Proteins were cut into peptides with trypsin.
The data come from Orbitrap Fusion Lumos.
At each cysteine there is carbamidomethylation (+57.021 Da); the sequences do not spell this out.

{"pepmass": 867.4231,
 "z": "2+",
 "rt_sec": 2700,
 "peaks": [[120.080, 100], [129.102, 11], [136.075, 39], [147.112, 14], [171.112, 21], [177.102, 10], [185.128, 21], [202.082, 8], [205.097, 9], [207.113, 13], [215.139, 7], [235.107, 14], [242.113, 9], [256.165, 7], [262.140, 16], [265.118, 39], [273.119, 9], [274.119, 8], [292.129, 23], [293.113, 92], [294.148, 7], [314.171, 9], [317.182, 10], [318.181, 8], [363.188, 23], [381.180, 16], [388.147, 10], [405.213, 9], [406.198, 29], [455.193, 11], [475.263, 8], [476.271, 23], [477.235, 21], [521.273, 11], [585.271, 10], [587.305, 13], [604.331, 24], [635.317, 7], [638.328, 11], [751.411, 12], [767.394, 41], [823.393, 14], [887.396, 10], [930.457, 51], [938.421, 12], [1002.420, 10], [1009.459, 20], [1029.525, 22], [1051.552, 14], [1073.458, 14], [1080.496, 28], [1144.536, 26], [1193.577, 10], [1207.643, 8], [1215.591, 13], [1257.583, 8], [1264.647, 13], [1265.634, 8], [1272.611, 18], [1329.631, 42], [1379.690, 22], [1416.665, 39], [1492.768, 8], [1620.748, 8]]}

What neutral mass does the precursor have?
In daltons, 1732.832, from (m/z − 1.00728) × 2.

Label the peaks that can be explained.
y1+ +K 147.112
y2+ +D 262.140
y3+ +T 363.188
y4+ +L 476.271
y5+ +Q 604.331
y6+ +Y 767.394
y7+ +Y 930.457
y8+ +V 1029.525
y10+ +AD 1215.591
y11+ +G 1272.611
y12+ +G 1329.631
y13+ +S 1416.665
y15+ +GF 1620.748
b2+ +IG 171.112
b3+ +F 318.181
b4+ +S 405.213
y1-H2O+ 129.102
y5-NH3+ 587.305
int. GF-CO 177.102
int. SGG 202.082
int. GF 205.097
int. FS-CO 207.113
int. LT 215.139
int. FS 235.107
int. SGGA 273.119
int. YQ 292.129
int. YYQ 455.193
immonium F 120.080
immonium Y 136.075

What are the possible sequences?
{"IGFSGGADVYYQLTDK": "99%"}

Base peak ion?
The peak at m/z 120.080 comes from immonium F, that is, the immonium ion of phenylalanine.

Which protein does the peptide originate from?
PorT family protein (CUC04_04365, A0A2G9IFZ3), residues 58 to 73 (shared; other genes: 7).

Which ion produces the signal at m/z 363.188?
m/z 363.188 = y3+; the last 3 residues (TDK), charge 1+.